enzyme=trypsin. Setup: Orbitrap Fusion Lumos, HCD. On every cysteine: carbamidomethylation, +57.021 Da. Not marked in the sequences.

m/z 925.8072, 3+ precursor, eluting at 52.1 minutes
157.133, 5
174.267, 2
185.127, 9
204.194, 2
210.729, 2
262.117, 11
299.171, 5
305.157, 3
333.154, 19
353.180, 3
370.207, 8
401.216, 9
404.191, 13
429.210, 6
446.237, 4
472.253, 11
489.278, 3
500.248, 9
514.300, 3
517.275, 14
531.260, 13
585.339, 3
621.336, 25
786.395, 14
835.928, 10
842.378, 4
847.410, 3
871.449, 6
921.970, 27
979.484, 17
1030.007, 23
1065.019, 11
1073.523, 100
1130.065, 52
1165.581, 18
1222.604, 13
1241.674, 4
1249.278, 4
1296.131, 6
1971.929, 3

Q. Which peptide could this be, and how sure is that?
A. LAFNAISTDTAVSQDLGVIGRDNQNR
Chance of being right: 0.99

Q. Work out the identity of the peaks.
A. 157.133 is a_2, 185.127 is b_2, 262.117 is int FN, 299.171 is int NAI, 333.154 is int AFN, 404.191 is int AFNA, 429.210 is b_4-NH3, 446.237 is b_4, 489.278 is a_5, 500.248 is b_5-NH3, 517.275 is b_5, 531.260 is y_4, 621.336 is y_11^2+, 786.395 is y_14^2+, 835.928 is y_15^2+, 842.378 is y_7-NH3, 871.449 is y_16^2+, 921.970 is y_17^2+, 979.484 is y_18^2+, 1030.007 is y_19^2+, 1065.019 is y_20-NH3^2+, 1073.523 is y_20^2+, 1130.065 is y_21^2+, 1165.581 is y_22^2+, 1222.604 is y_23^2+, 1241.674 is y_11, 1296.131 is y_24^2+

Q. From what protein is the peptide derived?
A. UPF0182 protein MSMEG_1959/MSMEI_1915 (MSMEG_1959, A0QTT7), residues 807 to 832.

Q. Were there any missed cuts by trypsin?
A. Uncut after R21; total 1.